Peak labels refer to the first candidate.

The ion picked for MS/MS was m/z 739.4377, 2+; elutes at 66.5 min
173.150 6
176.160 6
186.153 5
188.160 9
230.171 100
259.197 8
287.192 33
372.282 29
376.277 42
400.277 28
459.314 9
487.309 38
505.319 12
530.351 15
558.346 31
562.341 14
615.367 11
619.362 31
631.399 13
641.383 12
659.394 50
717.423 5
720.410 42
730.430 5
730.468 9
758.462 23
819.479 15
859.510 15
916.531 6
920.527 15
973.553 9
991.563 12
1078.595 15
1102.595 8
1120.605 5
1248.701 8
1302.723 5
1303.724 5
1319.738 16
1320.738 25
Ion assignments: 376.277: y1 +K[+229.1629]; 505.319: y2 +E; 562.341: y3 +G; 916.531: b6; 973.553: b7 +G; 1102.595: b8 +E; 487.309: y2-H2O; 615.367: y4-H2O; 730.430: precursor-H2O(2+); 230.171: intact tag
Top hit: [+229.1629]-PELYLAGEK[+229.1629] - 60% or another sequence or form - 40%
Neutral mass: 1476.861 Da
Probable second peptide in the scan: [+229.1629]-GLSATVTGGQK[+229.1629], 2+, precursor 738.94. Ions: 400.277: b2; 558.346: b4; 659.394: b5; 758.462: b6; 859.510: b7

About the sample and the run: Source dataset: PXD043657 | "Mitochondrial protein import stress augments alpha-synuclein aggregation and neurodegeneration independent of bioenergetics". organism=Mus musculus. Experimental condition: material: spinal cord, Triton X-100 insoluble fraction; extract: 0.5% Triton X-100 insoluble fraction. The proteins were cleaved with trypsin. Data were collected on Orbitrap Fusion Lumos.